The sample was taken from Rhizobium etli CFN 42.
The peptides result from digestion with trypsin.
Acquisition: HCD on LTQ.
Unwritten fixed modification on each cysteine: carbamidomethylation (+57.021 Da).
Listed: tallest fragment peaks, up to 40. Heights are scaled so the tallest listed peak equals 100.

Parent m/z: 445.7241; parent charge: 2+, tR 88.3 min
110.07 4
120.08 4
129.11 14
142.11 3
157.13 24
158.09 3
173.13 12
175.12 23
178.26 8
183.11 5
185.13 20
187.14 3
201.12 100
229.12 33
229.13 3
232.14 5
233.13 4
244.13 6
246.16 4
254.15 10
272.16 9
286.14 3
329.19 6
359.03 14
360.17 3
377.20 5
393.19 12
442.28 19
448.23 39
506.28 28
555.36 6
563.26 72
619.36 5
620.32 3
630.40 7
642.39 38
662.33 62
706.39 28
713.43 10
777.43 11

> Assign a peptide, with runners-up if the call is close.
DLVDAMAR
Match probability: 0.99
Other contenders: none in contention

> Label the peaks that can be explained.
158.09 y1-17, 175.12 y1, 201.12 a2, 229.12 b2, 229.13 y2-17, 246.16 y2, 286.14 internal-VDA, 360.17 y3-17, 377.20 y3, 448.23 y4, 563.26 y5, 662.33 y6
Probable second peptide in the scan: LASIIAM(+15.99)R/2 at m/z 445.76, with 185.13 b2, 272.16 b3, 393.19 y3, 506.28 y4, 619.36 y5, 706.39 y6, 777.43 y7